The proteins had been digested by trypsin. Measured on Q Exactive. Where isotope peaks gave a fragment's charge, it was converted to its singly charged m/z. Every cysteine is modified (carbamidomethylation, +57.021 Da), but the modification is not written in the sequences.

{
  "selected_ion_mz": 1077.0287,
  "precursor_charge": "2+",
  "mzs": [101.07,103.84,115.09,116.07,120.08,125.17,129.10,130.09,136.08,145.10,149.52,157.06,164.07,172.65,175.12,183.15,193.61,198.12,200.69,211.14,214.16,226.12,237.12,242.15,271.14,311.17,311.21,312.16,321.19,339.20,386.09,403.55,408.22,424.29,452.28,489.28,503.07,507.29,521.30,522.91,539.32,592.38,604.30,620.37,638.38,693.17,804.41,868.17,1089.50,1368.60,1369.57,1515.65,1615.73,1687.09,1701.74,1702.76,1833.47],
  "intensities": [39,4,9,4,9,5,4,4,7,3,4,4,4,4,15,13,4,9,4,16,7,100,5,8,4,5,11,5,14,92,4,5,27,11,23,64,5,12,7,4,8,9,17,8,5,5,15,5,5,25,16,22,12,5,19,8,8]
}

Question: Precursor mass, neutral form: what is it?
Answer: 2152.043 Da [(m/z − 1.00728) × 2].

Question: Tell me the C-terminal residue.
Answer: R, that is, arginine.

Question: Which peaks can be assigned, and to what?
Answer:
175.12 y1
489.28 y5
604.30 y6
804.41 y8
1368.60 y13
1515.65 y14
211.14 b2
339.20 b3
452.28 b4
539.32 b5
638.38 b6
321.19 b3-H2O
521.30 b5-H2O
620.37 b6-H2O
183.15 a2
311.21 a3
424.29 a4
198.12 int. PQ-CO
214.16 int. QL-CO
226.12 int. PQ
242.15 int. QL
101.07 Q immonium
120.08 F immonium
136.08 Y immonium

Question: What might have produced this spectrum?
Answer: LPQLSVFGNDYDTVDGTGVR 0.99

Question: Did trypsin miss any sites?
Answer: No.

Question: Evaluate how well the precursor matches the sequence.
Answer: Compared with the calculated m/z (1077.0291), the error amounts to -0.4 ppm.

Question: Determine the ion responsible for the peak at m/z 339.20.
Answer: That's b3 at m/z 339.20, in other words the first 3 residues (LPQ), charge 1+.